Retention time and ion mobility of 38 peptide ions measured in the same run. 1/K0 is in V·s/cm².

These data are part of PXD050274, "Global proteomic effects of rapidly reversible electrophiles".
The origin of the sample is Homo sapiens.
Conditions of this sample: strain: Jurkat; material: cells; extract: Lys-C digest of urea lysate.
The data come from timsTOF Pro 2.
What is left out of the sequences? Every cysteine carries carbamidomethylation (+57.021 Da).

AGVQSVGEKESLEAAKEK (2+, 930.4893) RT 19.3 min; 1/K0 = 1.188
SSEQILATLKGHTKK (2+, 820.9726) RT 22.7 min; 1/K0 = 1.110
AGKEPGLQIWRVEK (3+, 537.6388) RT 27.5 min; 1/K0 = 0.839
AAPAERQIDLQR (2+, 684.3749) RT 20.5 min; 1/K0 = 0.967
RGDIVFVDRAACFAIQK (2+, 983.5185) RT 33.3 min; 1/K0 = 1.203
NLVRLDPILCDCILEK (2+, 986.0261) RT 39.9 min; 1/K0 = 1.166
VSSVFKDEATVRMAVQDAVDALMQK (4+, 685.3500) RT 50.4 min; 1/K0 = 0.918
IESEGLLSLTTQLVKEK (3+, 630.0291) RT 41.4 min; 1/K0 = 0.947
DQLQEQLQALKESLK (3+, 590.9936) RT 39.4 min; 1/K0 = 0.850
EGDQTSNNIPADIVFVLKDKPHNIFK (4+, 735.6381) RT 40.7 min; 1/K0 = 0.946
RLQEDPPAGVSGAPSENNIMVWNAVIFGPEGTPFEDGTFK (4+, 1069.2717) RT 49.5 min; 1/K0 = 1.002
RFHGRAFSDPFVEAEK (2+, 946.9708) RT 25.3 min; 1/K0 = 1.102
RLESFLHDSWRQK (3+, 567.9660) RT 25.9 min; 1/K0 = 0.859
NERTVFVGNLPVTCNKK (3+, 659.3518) RT 26.3 min; 1/K0 = 0.933
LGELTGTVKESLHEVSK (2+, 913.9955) RT 27.9 min; 1/K0 = 1.178
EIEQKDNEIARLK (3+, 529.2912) RT 20.4 min; 1/K0 = 0.799
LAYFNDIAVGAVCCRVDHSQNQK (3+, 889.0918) RT 32.9 min; 1/K0 = 1.025
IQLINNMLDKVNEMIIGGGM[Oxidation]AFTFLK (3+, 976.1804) RT 56.6 min; 1/K0 = 1.193
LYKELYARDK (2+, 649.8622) RT 19.1 min; 1/K0 = 0.970
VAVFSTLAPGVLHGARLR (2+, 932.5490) RT 56.9 min; 1/K0 = 1.236
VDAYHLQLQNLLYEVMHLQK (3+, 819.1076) RT 50.6 min; 1/K0 = 1.039
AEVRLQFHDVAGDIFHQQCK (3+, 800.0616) RT 32.6 min; 1/K0 = 0.975
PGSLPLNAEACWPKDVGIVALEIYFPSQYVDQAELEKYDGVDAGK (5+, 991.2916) RT 51.5 min; 1/K0 = 1.122
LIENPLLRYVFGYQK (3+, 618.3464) RT 46.4 min; 1/K0 = 0.816
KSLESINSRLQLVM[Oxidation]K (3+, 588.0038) RT 26.1 min; 1/K0 = 0.863
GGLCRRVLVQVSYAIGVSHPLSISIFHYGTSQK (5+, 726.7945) RT 41.1 min; 1/K0 = 0.967
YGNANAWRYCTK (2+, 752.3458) RT 22.1 min; 1/K0 = 1.000
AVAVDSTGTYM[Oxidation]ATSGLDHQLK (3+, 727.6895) RT 39.8 min; 1/K0 = 0.944
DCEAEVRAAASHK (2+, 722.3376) RT 18.1 min; 1/K0 = 0.999
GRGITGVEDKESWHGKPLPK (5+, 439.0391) RT 20.8 min; 1/K0 = 0.769
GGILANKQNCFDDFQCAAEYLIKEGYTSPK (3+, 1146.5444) RT 43.6 min; 1/K0 = 1.259
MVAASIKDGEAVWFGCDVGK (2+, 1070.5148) RT 36.4 min; 1/K0 = 1.247
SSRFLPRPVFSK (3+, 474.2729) RT 26.1 min; 1/K0 = 0.830
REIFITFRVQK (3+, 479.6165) RT 29.3 min; 1/K0 = 0.782
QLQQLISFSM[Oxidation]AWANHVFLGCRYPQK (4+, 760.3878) RT 36.8 min; 1/K0 = 1.006
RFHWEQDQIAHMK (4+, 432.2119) RT 24.3 min; 1/K0 = 0.710
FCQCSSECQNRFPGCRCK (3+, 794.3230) RT 18.7 min; 1/K0 = 0.912
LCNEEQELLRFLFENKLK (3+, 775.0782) RT 44.9 min; 1/K0 = 0.978